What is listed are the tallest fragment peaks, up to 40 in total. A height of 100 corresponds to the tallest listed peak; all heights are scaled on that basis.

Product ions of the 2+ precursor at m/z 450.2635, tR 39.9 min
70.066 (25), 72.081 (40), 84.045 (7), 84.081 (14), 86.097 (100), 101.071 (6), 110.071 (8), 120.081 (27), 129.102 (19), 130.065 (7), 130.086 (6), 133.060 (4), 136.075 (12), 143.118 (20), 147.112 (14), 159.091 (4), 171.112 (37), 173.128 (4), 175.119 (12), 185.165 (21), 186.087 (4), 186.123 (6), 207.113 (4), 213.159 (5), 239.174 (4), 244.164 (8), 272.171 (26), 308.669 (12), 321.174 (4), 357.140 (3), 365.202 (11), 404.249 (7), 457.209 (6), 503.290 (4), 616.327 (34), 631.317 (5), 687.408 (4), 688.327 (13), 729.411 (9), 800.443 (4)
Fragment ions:
* 70.066 = Imm-P
* 72.081 = Imm-V
* 84.081 = Imm-K-17
* 86.097 = Imm-L/I
* 129.102 = y1-18
* 130.086 = y1-17
* 143.118 = a2
* 147.112 = y1
* 171.112 = b2
* 308.669 = y6^2+
* 357.140 = internal-PDGS
* 404.249 = y4
* 616.327 = y6
* 729.411 = y7
* 800.443 = y8
ID: VALPDGSIK (confidence 98%)
PTMs: none
Molecular formula: C40H70N10O13
Error: +0.1 ppm
Share of listed intensity explained: 62%
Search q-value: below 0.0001
Taxon: Nasonia vitripennis
Precursor neutral mass: 898.512 Da
Order taken from the database: P4-D5, G6-I8

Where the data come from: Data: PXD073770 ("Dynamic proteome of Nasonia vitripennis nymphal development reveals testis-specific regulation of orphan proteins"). Species: Nasonia vitripennis. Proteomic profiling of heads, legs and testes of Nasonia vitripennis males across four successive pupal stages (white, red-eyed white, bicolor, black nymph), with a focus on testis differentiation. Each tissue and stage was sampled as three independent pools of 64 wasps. Proteolytic enzyme: trypsin. Note that the instrument was Q Exactive HF.